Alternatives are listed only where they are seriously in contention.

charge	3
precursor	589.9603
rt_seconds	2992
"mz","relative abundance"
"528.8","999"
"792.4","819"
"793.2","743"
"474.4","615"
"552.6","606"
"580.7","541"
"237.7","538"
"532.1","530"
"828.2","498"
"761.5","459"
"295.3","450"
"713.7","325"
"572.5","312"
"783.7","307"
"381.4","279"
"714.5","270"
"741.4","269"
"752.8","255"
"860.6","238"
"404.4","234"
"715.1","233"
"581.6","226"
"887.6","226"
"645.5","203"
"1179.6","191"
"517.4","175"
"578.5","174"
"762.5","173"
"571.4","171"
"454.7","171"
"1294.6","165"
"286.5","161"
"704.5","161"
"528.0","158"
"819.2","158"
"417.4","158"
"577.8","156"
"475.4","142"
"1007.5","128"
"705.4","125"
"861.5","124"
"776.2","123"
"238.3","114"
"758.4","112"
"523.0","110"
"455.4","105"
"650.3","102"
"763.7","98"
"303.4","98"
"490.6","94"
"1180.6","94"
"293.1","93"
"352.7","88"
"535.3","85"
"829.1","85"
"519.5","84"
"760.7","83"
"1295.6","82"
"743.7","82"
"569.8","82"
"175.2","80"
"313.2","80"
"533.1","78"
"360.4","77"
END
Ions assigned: y1 +R = 175.2; y2 +K = 303.4; y3 +G = 360.4; y4 +G = 417.4; y5 +G = 474.4; y5^2 = 237.7; y6^2 +N(deam) = 295.3; y7 +D = 704.5; y8 +G = 761.5; y8^2 = 381.4; y9^2 +F = 454.7; y12^2 +EDF = 650.3; y13^2 +K = 714.5; y15^2 +GV = 792.4; y16^2 +A = 828.2; y16^3 = 552.6; b8 = 860.6; b9 +F = 1007.5; b11 +GD = 1179.6; b12 +N(deam) = 1294.6; b16^3 = 532.1; y6-H2O = 571.4; y10-H2O^2 = 519.5; y16-H2O^2 = 819.2; a4 = 313.2; y7^2 or y10^3 = 352.7; y5 isotope = 475.4; y8 isotope = 762.5; b8 isotope = 861.5; b11 isotope = 1180.6; b12 isotope = 1295.6
Likeliest peptide: IAGVKEDFFGDN(deam)GGGKR
Probability correct: 98%
Mods: deamidation on N12; Formula: C77H118N22O26; Mass error: +0.2 ppm; Backbone bonds with an ion: 13 of 16; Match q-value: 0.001; From protein: Porin family protein (DW011_22290, A0A173TQS5); Position in protein: 121-137; Observed mass: 1766.859 Da

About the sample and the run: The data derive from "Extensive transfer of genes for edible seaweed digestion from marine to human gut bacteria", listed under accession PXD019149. Organism: Bacteroides thetaiotaomicron. Sample details: strain: 3731. Proteins were proteolysed with trypsin. Which instrument and fragmentation? LTQ Orbitrap Classic and CID. Fragment m/z values are accurate only to about 0.5.